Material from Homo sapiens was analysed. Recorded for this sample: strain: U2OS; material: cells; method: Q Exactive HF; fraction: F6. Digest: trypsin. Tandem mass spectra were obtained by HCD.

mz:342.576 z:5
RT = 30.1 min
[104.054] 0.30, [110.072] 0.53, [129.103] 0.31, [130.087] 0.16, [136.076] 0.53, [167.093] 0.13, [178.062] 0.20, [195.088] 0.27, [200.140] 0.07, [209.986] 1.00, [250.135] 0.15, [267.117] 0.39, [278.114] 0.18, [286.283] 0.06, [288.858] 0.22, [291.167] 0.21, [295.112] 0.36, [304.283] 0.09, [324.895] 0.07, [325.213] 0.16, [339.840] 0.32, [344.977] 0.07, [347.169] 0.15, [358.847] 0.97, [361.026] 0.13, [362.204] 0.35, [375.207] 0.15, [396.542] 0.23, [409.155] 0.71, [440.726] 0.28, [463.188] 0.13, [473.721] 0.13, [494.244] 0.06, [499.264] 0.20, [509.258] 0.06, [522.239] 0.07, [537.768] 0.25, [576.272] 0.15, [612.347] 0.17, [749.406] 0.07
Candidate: MYNLLGHMHLHAGSK
Confidence: 0.99
Other candidates: nothing close
Mods: none; Chemical formula: C75H117N23O19S2; Neutral mass: 1707.844 Da
Peak assignments:
104.054: imm M
110.072: imm H
129.103: y1-H2O
130.087: y1-NH3
136.076: imm Y
167.093: y5³⁺
195.088: internal GH
250.135: y5²⁺
267.117: a2
278.114: internal YN
291.167: y3
295.112: b2
339.840: y9³⁺
358.847: y10³⁺
362.204: y4
375.207: y7²⁺
396.542: y11³⁺
409.155: b3
440.726: y8²⁺
463.188: internal GHMH
494.244: a4
499.264: y5
509.258: y9²⁺
522.239: b4
537.768: y10²⁺
612.347: y6
749.406: y7